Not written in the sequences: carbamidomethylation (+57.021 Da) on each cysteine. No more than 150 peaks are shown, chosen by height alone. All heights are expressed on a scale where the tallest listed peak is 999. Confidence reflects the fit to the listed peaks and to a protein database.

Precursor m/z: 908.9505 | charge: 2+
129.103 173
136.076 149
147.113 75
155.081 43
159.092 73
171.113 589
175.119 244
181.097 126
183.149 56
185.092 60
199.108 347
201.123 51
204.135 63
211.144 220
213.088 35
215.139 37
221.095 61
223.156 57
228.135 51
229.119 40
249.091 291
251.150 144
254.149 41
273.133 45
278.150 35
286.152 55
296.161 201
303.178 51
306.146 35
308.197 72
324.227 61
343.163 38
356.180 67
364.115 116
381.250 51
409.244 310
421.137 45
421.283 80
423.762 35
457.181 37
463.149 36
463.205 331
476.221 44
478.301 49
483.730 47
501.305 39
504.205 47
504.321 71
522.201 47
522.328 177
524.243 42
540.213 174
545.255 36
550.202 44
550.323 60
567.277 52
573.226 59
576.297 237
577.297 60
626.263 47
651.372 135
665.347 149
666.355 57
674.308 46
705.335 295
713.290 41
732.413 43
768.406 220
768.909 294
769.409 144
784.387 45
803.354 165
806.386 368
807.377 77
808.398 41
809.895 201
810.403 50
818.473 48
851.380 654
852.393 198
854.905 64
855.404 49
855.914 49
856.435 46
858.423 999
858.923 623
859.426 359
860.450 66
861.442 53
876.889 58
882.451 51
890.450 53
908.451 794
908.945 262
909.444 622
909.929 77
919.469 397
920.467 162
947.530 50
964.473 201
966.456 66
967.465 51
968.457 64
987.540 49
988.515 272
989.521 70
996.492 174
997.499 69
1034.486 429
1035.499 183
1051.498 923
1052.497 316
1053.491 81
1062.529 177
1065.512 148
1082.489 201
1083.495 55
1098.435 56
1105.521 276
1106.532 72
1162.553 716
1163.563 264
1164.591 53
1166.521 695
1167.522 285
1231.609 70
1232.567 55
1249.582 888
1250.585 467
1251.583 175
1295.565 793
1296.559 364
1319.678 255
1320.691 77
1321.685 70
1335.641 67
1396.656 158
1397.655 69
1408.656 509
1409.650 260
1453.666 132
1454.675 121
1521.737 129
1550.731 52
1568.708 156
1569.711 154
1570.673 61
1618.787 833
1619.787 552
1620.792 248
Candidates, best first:
1) TPPLLEN(+0.98)SLPQCYQR 99%
Mods: deamidation on N7
Elemental formula: C79H125N21O26S
Calculated mass: 1815.8825 Da
Mass error: +2.2 ppm
Share of listed intensity explained: 47%
Residues whose order the peaks leave open: P10-Q11, C12-Y13
Ion assignments: 175.119: y1+, 303.178: y2+, 626.263: y4+, 851.380: y6+, 964.473: y7+, 1051.498: y8+, 1166.521: y9+, 1295.565: y10+, 1408.656: y11+, 1521.737: y12+, 1618.787: y13+, 809.895: y13++, 858.423: y14++, 199.108: b2+, 296.161: b3+, 409.244: b4+, 522.328: b5+, 651.372: b6+, 286.152: y2-NH3+, 181.097: b2-H2O+, 278.150: b3-H2O+, 504.321: b5-H2O+, 171.113: a2+, 381.250: a4+, 908.945: p++, 183.149: int PL-CO, 201.123: int SL, 211.144: int PL, 308.197: int PPL, 324.227: int PLL, 421.283: int PPLL, 550.323: int PPLLE, 665.347: int PPLLEN(+0.98), 136.076: immonium Y, 666.355: int PPLLEN(+0.98) isotope, 810.403: y13++ isotope, 858.923: y14++ isotope, 859.426: y14++ 2nd isotope, 1052.497: y8+ isotope, 1167.522: y9+ isotope, 1296.559: y10+ isotope, 1409.650: y11+ isotope, 1619.787: y13+ isotope, 1620.792: y13+ 2nd isotope

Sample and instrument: The origin of the sample is Homo sapiens. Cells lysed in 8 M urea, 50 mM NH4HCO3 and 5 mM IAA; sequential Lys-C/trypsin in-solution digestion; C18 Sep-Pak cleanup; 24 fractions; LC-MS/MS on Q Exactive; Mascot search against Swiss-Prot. Experimental condition: run type: fraction series; strain: Hep3B; material: cells; health: hepatocellular carcinoma; method: Q Exactive, data-dependent LC-MS/MS; fraction: fraction 3. How were the ions fragmented? By HCD.